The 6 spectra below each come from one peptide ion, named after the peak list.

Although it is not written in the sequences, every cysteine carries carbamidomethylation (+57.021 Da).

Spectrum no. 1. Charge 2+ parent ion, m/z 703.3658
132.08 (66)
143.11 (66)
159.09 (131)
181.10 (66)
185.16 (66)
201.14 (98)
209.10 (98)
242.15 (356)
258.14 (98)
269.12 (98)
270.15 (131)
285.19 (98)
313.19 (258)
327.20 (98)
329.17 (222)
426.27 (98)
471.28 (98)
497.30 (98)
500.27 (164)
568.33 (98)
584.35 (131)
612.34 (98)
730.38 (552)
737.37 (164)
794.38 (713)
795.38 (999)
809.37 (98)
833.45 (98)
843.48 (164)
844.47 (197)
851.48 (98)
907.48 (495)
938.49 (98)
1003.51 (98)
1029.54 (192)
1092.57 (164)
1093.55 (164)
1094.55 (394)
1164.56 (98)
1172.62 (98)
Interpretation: AVAAWLGGSIM(ox)ASR, probability 0.90
Elemental formula: C61H100N18O18S; Calculated monoisotopic mass: 1404.7184 Da
Annotation:
794.38 → y(8)
730.38 → y(8)-CH4SO
907.48 → y(9)
242.15 → b(3)
313.19 → b(4)
737.37 → y(7)
1093.55 → y(10)
159.09 → imm(W)
584.35 → a(6)
612.34 → b(6)
1164.56 → y(11)

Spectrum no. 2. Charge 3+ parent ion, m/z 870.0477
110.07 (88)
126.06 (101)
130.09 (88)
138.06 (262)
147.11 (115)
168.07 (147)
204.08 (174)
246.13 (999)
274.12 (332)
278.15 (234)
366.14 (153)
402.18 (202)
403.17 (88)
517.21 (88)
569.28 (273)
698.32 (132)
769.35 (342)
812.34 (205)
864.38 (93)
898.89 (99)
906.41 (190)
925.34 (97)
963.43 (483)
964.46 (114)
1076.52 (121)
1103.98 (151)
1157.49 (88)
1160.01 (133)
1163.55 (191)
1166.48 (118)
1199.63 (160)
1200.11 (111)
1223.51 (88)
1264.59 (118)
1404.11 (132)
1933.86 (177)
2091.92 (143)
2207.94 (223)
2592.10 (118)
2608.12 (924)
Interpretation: CLQDSAHCDKETSLGHAEGSFMK, probability 0.99
Elemental formula: C106H166N32O39S3; Calculated monoisotopic mass: 2607.1152 Da
Annotation:
246.13 → a(2)
2608.12 → precursor
963.43 → y(9)
769.35 → y(7)
274.12 → b(2)
569.28 → y(5)
278.15 → y(2)
812.34 → b(7)
402.18 → b(3)
1163.55 → y(11)
906.41 → y(8)
1933.86 → y(17)
1103.98 → y(20)++
2091.92 → y(19)
698.32 → y(6)
1076.52 → y(10)
1264.59 → y(12)
147.11 → y(1)
898.89 → y(16)++
864.38 → precursor-NH3+++
110.07 → imm(H)
130.09 → y(1)-NH3
517.21 → b(4)
1157.49 → b(21)-NH3++

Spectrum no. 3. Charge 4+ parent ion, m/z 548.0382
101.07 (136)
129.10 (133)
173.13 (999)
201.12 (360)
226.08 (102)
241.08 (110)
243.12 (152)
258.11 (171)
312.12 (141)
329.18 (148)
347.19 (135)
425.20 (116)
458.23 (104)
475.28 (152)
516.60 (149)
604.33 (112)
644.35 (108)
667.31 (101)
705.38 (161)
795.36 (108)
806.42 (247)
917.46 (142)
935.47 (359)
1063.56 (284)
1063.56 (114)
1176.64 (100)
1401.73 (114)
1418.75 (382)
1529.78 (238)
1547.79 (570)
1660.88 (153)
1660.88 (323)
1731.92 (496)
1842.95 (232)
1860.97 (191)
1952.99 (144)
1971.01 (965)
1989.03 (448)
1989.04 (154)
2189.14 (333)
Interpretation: SLQEALENQLKETTEKAEK, probability 0.99
Elemental formula: C92H157N25O36; Calculated monoisotopic mass: 2188.1223 Da; Protein match: Leucine zipper protein 2 (LUZP2, A0A8D0WZU1); Species: Sus scrofa
Annotation:
173.13 → a(2)
1971.01 → y(17)-H2O
1547.79 → y(13)
1731.92 → y(15)
1989.03 → y(17)
1418.75 → y(12)
201.12 → b(2)
935.47 → y(8)
2189.14 → precursor
806.42 → y(7)
1529.78 → y(13)-H2O
1842.95 → b(16)
1860.97 → y(16)
258.11 → int(QE)
705.38 → y(6)
1660.88 → y(14)
475.28 → y(4)
516.60 → y(13)+++
329.18 → b(3)
917.46 → y(8)-H2O
101.07 → imm(Q)
347.19 → y(3)
129.10 → y(1)-H2O
1401.73 → y(12)-NH3
1063.56 → y(9)
604.33 → y(5)
644.35 → y(11)-NH3++
458.23 → b(4)
1176.64 → y(10)

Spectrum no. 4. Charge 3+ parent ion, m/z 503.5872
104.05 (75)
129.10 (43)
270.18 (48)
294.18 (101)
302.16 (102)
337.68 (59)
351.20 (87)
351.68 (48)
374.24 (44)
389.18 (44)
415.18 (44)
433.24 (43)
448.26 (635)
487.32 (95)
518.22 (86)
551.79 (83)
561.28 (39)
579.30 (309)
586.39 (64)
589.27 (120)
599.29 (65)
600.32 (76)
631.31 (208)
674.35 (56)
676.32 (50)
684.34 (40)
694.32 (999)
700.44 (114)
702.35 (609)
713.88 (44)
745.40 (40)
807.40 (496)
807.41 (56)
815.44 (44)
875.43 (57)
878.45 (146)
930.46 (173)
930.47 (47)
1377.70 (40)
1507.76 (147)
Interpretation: MKEEIALDMPGFK, probability 0.99
Elemental formula: C67H109N15O20S2; Calculated monoisotopic mass: 1507.7415 Da
Annotation:
694.32 → y(6)
448.26 → y(4)
702.35 → b(6)
807.40 → y(7)
579.30 → y(5)
631.31 → b(5)
930.46 → b(8)
878.45 → y(8)
294.18 → y(2)
351.20 → y(3)
518.22 → b(4)
551.79 → y(10)-H2O++
104.05 → imm(M)
599.29 → b(11)-H2O++
674.35 → a(6)
676.32 → y(6)-H2O
351.68 → b(6)++
815.44 → b(7)
389.18 → b(3)
129.10 → y(1)-H2O
684.34 → b(6)-H2O
1377.70 → y(12)

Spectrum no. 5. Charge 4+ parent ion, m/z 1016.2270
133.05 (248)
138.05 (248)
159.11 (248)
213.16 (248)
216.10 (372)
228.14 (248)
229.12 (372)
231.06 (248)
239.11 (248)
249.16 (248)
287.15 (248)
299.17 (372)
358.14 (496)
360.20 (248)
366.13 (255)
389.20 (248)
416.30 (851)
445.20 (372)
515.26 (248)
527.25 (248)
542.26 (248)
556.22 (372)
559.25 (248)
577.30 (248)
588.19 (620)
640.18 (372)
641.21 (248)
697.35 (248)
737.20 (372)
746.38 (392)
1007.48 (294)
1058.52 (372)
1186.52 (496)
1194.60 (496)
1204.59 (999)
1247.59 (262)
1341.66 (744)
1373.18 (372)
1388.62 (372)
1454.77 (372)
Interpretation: DDNNESDVVESLDEIYHTGTFVQIHEMQDLGDKLR, probability 0.90
Elemental formula: C172H265N47O65S; Calculated monoisotopic mass: 4060.8596 Da; Protein match: Lon protease homolog, mitochondrial (LONP1, A0A8D1J7Z7); Species: Sus scrofa
Annotation:
1204.59 → y(10)
416.30 → y(3)
1341.66 → y(11)
588.19 → b(5)
358.14 → int(NNE)
1194.60 → y(20)++
1058.52 → y(27)+++
1373.18 → y(23)++
1454.77 → y(12)
231.06 → b(2)

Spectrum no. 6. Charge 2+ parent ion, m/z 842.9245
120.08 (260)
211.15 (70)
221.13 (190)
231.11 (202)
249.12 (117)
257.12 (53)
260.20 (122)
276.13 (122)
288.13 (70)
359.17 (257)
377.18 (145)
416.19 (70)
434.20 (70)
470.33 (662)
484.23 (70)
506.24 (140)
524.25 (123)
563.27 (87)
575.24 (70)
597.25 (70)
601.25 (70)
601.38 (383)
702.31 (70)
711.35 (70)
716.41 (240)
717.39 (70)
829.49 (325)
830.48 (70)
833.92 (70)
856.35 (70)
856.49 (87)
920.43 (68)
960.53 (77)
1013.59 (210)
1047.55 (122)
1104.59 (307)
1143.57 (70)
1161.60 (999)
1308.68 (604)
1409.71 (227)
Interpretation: GAFTFGGSMIDMPLLK, probability 0.99
Elemental formula: C77H121N17O21S2; Calculated monoisotopic mass: 1683.8364 Da
Annotation:
1161.60 → y(11)
470.33 → y(4)
1308.68 → y(12)
601.38 → y(5)
829.49 → y(7)
1104.59 → y(10)
120.08 → imm(F)
359.17 → b(4)-H2O
716.41 → y(6)
1409.71 → y(13)
221.13 → int(FT-CO)
377.18 → b(4)
506.24 → b(5)-H2O
524.25 → b(5)
260.20 → y(2)
276.13 → b(3)
1047.55 → y(9)
249.12 → int(FT)
960.53 → y(8)
833.92 → precursor-H2O++
1143.57 → y(11)-H2O
211.15 → int(PL)
856.35 → b(9)

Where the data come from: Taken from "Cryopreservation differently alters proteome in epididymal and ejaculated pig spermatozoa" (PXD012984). The sample was sourced from Sus scrofa domesticus. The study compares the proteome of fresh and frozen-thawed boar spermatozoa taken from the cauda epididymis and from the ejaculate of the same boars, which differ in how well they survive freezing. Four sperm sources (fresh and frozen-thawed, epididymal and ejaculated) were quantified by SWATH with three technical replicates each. Recorded for this sample: material: spermatozoa. Protein digestion was performed with trypsin. Data acquired on TripleTOF 5600.